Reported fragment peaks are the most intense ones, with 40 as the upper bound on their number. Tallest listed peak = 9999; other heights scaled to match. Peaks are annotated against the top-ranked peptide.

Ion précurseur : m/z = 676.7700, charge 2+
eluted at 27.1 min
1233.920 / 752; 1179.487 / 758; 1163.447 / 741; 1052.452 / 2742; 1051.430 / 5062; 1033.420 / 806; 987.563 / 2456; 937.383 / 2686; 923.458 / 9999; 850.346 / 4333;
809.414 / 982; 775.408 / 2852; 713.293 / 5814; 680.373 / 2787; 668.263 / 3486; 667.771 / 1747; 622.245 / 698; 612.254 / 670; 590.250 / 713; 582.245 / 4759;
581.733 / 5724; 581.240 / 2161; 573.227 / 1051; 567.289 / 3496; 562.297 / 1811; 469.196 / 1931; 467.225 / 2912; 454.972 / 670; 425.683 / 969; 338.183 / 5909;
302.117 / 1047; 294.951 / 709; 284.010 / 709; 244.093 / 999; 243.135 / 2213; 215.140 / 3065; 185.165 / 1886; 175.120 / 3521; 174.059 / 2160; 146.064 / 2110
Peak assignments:
y1	175.12
y2	338.18
y3	467.23
y4	582.25
y5	713.29
y6	850.35
y6++	425.68
y7	937.38
y7++	469.20
y8	1051.43
y9	1179.49
y9++	590.25
b1	174.06
b2	302.12
y8-H2O	1033.42
y9-H2O++	581.24
y9-NH3++	581.73
b5-H2O	622.25
a1	146.06
p-H2O++	667.77
p-NH3++	668.26
ID: [+42.0106]-MQNSHMDEYR
ID confidence: firm
Runners-up: nothing close
PTMs: acetylation on the N-terminus | Theoretical neutral mass: 1351.5285 Da | Error: -2.3 ppm | Bonds covered: 9 of 9 | Organism: Homo sapiens | Precursor neutral mass: 1351.525 Da

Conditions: The analysed material came from Homo sapiens. Cleaved with trypsin. Spectra were acquired by HCD fragmentation.